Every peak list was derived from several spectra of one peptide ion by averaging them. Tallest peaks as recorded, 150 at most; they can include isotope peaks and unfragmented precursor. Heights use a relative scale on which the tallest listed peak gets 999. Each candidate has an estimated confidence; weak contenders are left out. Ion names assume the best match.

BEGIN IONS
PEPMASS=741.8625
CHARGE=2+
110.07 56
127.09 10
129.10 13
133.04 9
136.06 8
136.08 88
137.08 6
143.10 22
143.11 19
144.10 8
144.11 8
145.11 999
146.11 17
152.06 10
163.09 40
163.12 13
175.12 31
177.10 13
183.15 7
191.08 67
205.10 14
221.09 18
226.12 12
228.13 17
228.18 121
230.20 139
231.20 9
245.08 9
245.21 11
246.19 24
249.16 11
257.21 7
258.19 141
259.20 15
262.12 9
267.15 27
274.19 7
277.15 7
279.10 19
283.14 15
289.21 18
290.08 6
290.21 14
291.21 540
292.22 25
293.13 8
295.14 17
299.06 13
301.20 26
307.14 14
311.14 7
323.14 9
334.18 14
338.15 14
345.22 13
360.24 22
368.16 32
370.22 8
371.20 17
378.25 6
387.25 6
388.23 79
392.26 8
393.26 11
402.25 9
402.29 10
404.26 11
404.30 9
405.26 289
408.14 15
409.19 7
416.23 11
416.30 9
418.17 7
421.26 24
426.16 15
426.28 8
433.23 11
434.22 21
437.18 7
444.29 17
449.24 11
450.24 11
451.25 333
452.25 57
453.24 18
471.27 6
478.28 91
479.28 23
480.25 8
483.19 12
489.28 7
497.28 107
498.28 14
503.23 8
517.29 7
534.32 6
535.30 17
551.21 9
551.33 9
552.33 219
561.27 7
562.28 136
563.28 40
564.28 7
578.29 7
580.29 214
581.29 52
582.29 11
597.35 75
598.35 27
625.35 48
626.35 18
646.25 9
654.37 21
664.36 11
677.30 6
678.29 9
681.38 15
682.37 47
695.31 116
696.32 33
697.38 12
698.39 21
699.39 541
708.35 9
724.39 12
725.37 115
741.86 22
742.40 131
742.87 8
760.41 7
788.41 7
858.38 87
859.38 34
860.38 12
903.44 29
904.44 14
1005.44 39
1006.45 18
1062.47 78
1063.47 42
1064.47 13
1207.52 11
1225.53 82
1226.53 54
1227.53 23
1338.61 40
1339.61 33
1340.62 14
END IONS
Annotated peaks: 291.21 (y(1)+) | 451.25 (y(2)+) | 580.29 (y(3)+) | 695.31 (y(4)+) | 858.38 (y(5)+) | 1005.44 (y(6)+) | 503.23 (y(6)++) | 1062.47 (y(7)+) | 1225.53 (y(8)+) | 258.19 (b(1)+) | 421.26 (b(2)+) | 478.28 (b(3)+) | 625.35 (b(4)+) | 788.41 (b(5)+) | 903.44 (b(6)+) | 274.19 (y(1)-NH3+) | 433.23 (y(2)-H2O+) | 434.22 (y(2)-NH3+) | 562.28 (y(3)-H2O+) | 677.30 (y(4)-H2O+) | 678.29 (y(4)-NH3+) | 1207.52 (y(8)-H2O+) | 230.20 (a(1)+) | 393.26 (a(2)+) | 597.35 (a(4)+) | 760.41 (a(5)+) | 741.86 (prec++) | 368.16 (YGF internal) | 408.14 (YDE internal) | 426.16 (FYD internal) | 483.19 (GFYD internal) | 133.04 (imm. C(cam)) | 136.08 (imm. Y) | 145.11 (cleaved tag) | 137.08 (imm. Y 13C) | 146.11 (cleaved tag 13C) | 231.20 (a(1)+ 13C) | 259.20 (b(1)+ 13C) | 292.22 (y(1)+ 13C) | 452.25 (y(2)+ 13C) | 453.24 (y(2)+ 13C2) | 479.28 (b(3)+ 13C) | 563.28 (y(3)-H2O+ 13C) | 564.28 (y(3)-H2O+ 13C2) | 581.29 (y(3)+ 13C) | 582.29 (y(3)+ 13C2) | 598.35 (a(4)+ 13C) | 626.35 (b(4)+ 13C) | 696.32 (y(4)+ 13C) | 859.38 (y(5)+ 13C) | 860.38 (y(5)+ 13C2) | 904.44 (b(6)+ 13C) | 1006.45 (y(6)+ 13C) | 1063.47 (y(7)+ 13C) | 1064.47 (y(7)+ 13C2) | 1226.53 (y(8)+ 13C) | 1227.53 (y(8)+ 13C2)
Match: [iTRAQ4plex]-IYGFYDEC[Carbamidomethyl]K[iTRAQ4plex] (confidence 0.99)
Modifications: an iTRAQ 4-plex tag on the N-terminus, carbamidomethylation on C8 and an iTRAQ 4-plex tag on K9
Monoisotopic mass: 1481.7104 Da
Intensity explained: 59%
Bond coverage: 8 of 8

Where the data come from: The sample derives from Plasmodium falciparum. The method of fragmentation was HCD.